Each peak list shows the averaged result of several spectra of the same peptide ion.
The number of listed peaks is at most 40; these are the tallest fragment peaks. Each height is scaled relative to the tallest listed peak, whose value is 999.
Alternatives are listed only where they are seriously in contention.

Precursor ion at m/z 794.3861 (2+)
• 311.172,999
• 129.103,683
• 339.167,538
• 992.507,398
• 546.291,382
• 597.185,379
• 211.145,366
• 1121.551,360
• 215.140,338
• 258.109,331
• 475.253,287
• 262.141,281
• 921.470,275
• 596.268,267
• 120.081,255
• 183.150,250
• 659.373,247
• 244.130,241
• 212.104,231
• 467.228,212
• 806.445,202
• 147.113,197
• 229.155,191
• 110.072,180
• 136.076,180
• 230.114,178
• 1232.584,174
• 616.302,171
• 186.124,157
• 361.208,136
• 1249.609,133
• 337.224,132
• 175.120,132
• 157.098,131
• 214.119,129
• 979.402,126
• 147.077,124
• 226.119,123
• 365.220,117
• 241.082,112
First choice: E(pyro)AGVQEADFLANVDK
Probability: 99%
PTMs: cyclisation to pyroglutamate on E1 | Elemental formula: C69H106N18O25 | Theoretical neutral mass: 1586.7577 Da | Protein match: Bifunctional aldehyde-alcohol dehydrogenase AdhE (adhE, P0A9Q7) | Protein's organism: Escherichia coli | Order not fixed by the main ion series: E1-V4
Ion assignments: F immonium at 120.081 | y1-H2O at 129.103 | y1 at 147.113 | internal-GV at 157.098 | internal-NV-CO at 186.124 | a3 at 212.104 | internal-NV at 214.119 | internal-QE-CO at 230.114 | y2-H2O at 244.130 | internal-QE at 258.109 | y2 at 262.141 | a4 at 311.172 | b4 at 339.167 | y3 at 361.208 | b5 at 467.228 | y4 at 475.253 | y5 at 546.291 | b6 at 596.268 | y11-H2O^2 at 616.302 | y6 at 659.373 | y7 at 806.445 | y8 at 921.470 | y9 at 992.507 | y10 at 1121.551 | y11-NH3 at 1232.584 | y11 at 1249.609

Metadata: The sample was obtained from Escherichia coli. How were the ions fragmented? By HCD.